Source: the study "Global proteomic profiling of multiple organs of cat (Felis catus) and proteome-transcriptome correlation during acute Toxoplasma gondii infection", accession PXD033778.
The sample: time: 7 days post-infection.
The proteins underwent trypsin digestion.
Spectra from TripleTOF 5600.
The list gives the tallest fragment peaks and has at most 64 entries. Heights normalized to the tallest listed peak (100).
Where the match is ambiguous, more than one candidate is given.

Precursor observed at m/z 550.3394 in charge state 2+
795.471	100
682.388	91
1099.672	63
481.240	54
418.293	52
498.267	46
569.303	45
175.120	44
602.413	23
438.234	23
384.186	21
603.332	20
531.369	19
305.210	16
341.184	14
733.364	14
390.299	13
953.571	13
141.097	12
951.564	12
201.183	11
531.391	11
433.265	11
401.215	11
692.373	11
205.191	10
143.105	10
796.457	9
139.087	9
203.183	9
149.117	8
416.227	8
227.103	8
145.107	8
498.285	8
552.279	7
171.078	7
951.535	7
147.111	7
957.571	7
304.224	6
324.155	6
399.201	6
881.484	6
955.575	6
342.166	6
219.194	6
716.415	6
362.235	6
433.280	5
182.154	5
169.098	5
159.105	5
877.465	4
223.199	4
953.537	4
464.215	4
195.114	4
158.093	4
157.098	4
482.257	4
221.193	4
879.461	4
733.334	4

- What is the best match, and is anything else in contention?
  [iTRAQ8plex]-IIAPPER
Estimated confidence: 99%

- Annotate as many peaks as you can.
    158.093 y1-NH3
  169.098 internal AP
  175.120 y1
  195.114 internal PP
  227.103 internal PE
  324.155 internal PPE
  384.186 y3-NH3
  390.299 a1
  401.215 y3
  418.293 b1
  481.240 y4-NH3
  498.267 y4
  552.279 y5-NH3
  569.303 y5
  602.413 b3
  682.388 y6
  1099.672 prec

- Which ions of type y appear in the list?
  y1, y3, y4, y5 and y6.

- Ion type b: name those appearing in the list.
  b1 and b3.

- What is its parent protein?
  Actin alpha cardiac muscle 1 (ACTC1, A0ABI7ZQP5), residues 570 to 576 (not unique: other genes encoding it, 6).